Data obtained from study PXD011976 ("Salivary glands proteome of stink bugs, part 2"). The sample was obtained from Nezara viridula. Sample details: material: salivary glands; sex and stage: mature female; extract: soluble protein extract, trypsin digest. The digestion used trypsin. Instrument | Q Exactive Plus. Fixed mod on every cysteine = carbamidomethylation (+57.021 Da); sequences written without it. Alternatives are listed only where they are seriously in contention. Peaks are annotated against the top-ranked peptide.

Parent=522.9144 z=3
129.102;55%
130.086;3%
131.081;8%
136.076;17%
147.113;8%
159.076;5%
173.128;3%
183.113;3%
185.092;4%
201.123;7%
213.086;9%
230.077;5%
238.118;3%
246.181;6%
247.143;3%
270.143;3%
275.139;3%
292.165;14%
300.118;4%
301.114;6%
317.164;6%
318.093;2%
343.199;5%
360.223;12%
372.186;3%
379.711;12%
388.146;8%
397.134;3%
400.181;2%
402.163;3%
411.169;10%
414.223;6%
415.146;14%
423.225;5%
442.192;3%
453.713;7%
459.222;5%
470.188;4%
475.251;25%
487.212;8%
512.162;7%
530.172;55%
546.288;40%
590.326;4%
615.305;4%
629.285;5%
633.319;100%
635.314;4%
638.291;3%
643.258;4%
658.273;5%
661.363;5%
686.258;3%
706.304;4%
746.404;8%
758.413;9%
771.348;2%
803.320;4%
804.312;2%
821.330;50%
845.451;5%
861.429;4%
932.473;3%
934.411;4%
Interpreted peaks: 147.113 [y1], 246.181 [y2], 360.223 [y3], 475.251 [y4], 546.288 [y5], 633.319 [y6], 317.164 [y6++], 746.404 [y7], 861.429 [y8], 638.291 [y12++], 292.165 [b2], 706.304 [b6], 821.330 [b7], 411.169 [b7++], 934.411 [b8], 129.102 [y1-H2O], 130.086 [y1-NH3], 343.199 [y3-NH3], 615.305 [y6-H2O], 629.285 [y12-H2O++], 275.139 [b2-NH3], 803.320 [b7-H2O], 402.163 [b7-H2O++], 131.081 [internal SA-CO], 159.076 [internal SA], 173.128 [internal LS-CO], 183.113 [internal LS-H2O], 185.092 [internal PD-CO], 201.123 [internal LS], 213.086 [internal PD], 230.077 [internal DN], 300.118 [internal PDS], 301.114 [internal ADN], 318.093 [internal DSD], 388.146 [internal SADN], 400.181 [internal ADNV], 415.146 [internal PDSD], 530.172 [internal PDSDD], 643.258 [internal PDSDDL], 136.076 [immonium Y]
Leading candidate: YKPDSDDLSADNVK [0.99]
Formula: C66H103N17O27 | Monoisotopic mass: 1565.7209 Da | Intensity explained: 82% | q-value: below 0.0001 | Source protein: Protein disulfide-isomerase (NEZAVI_LOCUS9495, A0A9P0HDX3) | Position in protein: 328-341 | Precursor neutral mass: 1565.721 Da